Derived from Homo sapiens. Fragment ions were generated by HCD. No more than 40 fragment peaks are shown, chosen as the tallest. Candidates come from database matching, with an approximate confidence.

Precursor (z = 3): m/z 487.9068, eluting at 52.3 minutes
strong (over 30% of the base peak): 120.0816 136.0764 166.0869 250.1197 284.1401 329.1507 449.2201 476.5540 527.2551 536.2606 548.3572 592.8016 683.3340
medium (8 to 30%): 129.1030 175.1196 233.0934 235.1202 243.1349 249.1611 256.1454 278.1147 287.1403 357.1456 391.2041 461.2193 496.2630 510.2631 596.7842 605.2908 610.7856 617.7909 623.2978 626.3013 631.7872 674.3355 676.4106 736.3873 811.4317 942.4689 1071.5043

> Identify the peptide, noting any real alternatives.
- NYIEMKPHPWF	almost certain, 99%

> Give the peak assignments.
120.0816 -> imm F, 136.0764 -> imm Y, 166.0869 -> y1, 235.1202 -> int PH, 243.1349 -> int IE, 250.1197 -> a2, 256.1454 -> int PW-CO, 278.1147 -> b2, 284.1401 -> int PW, 449.2201 -> y3, 527.2551 -> y8-H2O(2+), 536.2606 -> y8(2+), 592.8016 -> y9(2+), 674.3355 -> y10(2+), 683.3340 -> y5, 811.4317 -> y6, 942.4689 -> y7, 1071.5043 -> y8

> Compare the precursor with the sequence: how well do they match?
The calculated m/z equals 487.9043; accordingly, the error equals +5.1 ppm.

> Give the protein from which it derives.
Growth factor receptor-bound protein 2 (GRB2, P62993), residues 51 to 61.

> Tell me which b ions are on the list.
b2.

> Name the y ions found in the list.
y1, y3, y5, y6, y7, y8, y9 and y10.